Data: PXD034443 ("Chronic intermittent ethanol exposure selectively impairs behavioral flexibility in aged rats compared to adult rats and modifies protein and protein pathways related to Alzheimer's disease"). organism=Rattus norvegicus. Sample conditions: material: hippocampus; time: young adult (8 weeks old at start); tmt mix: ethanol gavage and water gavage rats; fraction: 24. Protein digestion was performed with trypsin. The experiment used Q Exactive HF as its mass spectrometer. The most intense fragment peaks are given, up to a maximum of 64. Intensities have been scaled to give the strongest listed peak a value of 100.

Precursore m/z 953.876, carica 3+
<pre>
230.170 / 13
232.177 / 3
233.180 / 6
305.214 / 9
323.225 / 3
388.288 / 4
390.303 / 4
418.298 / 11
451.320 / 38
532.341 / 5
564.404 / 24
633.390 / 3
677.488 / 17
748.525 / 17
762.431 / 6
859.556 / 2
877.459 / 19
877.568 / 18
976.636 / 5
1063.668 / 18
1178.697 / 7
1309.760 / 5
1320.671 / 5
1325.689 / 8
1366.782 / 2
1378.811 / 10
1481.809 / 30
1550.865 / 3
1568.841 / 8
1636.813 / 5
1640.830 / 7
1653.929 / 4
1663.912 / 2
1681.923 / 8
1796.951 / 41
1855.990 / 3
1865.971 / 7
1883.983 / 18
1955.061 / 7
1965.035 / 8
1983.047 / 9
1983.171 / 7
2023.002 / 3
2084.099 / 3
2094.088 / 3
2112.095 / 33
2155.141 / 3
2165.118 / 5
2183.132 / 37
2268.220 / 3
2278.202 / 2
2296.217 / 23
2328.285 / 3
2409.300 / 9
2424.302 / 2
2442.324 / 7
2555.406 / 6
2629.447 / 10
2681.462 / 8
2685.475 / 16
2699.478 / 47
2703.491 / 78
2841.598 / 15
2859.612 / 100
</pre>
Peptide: (+304.21)-LNTEDK(+304.21)GDSLDSVEALIK(+304.21)
ID confidence: 99%
Mods: a TMTpro tag on the N-terminus, a TMTpro tag on K6 and a TMTpro tag on K18
Share of listed intensity explained: 72%
Neutral mass: 2858.606 Da
Termini: one end was not made by the enzyme
Residues the ladder does not order: none
Ion assignments: 305.214: cleaved tag | 390.303: a1 | 418.298: b1 | 451.320: y1 | 532.341: b2 | 564.404: y2 | 633.390: b3 | 677.488: y3 | 748.525: y4 | 762.431: b4 | 859.556: y5-H2O | 877.459: b5 | 877.568: y5 | 976.636: y6 | 1063.668: y7 | 1178.697: y8 | 1309.760: b6 | 1366.782: b7 | 1378.811: y10 | 1481.809: b8 | 1550.865: y12 | 1568.841: b9 | 1653.929: a10 | 1663.912: b10-H2O | 1681.923: b10 | 1796.951: b11 | 1855.990: a12 | 1865.971: b12-H2O | 1883.983: b12 | 1955.061: a13 | 1965.035: b13-H2O | 1983.047: b13 | 1983.171: y13 | 2084.099: a14 | 2094.088: b14-H2O | 2112.095: b14 | 2155.141: a15 | 2165.118: b15-H2O | 2183.132: b15 | 2268.220: a16 | 2278.202: b16-H2O | 2296.217: b16 | 2328.285: y16 | 2409.300: b17 | 2424.302: y17-H2O | 2442.324: y17 | 2859.612: prec